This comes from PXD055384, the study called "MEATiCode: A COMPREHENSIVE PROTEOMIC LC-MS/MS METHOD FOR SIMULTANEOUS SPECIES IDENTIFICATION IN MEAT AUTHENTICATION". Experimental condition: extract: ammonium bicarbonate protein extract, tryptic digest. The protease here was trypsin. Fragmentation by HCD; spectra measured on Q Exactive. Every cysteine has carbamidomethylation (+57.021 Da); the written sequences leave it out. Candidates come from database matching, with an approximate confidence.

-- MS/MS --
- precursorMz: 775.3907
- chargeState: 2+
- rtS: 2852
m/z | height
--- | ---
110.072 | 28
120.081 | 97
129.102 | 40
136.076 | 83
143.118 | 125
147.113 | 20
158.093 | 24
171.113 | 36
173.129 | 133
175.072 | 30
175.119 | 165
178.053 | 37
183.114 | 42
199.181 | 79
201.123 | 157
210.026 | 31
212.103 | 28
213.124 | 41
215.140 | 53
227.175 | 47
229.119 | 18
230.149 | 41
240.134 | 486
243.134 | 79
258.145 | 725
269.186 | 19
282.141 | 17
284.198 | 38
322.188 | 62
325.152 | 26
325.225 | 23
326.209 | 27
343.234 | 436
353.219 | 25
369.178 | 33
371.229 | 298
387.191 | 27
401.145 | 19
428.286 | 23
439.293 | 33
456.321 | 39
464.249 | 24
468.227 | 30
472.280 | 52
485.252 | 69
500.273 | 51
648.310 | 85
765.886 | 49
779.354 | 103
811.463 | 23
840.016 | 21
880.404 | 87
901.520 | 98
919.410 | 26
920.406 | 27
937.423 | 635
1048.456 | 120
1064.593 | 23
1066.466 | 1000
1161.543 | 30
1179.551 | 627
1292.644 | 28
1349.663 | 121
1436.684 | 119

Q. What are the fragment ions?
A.
ion	m/z
y1+ +R	175.12
y2+ +F	322.19
y3+ +Y	485.25
y4+ +Y	648.31
y5+ +M	779.35
y6+ +T	880.40
y7+ +G	937.42
y8+ +E	1066.47
y9+ +I	1179.55
y10+ +L	1292.64
y11+ +G	1349.66
y12+ +S	1436.68
b2+ +IS	201.12
b3+ +G	258.15
b4+ +L	371.23
y1-NH3+	158.09
y3-NH3+	468.23
y7-H2O+	919.41
y7-NH3+	920.41
y8-H2O+	1048.46
y9-H2O+	1161.54
b2-H2O+	183.11
b3-H2O+	240.13
b4-H2O+	353.22
a2+	173.13
a3+	230.15
a4+	343.23
int(GL-CO)	143.12
int(GL)	171.11
int(LI-CO)	199.18
int(IE-CO)	215.14
int(LI)	227.18
int(IE)	243.13
int(GLI)	284.20
imm F	120.08
imm Y	136.08

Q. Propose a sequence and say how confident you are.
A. ISGLIEGTMYYFR (99%)

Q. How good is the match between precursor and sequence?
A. Calculated m/z: 775.3896; error: +1.4 ppm.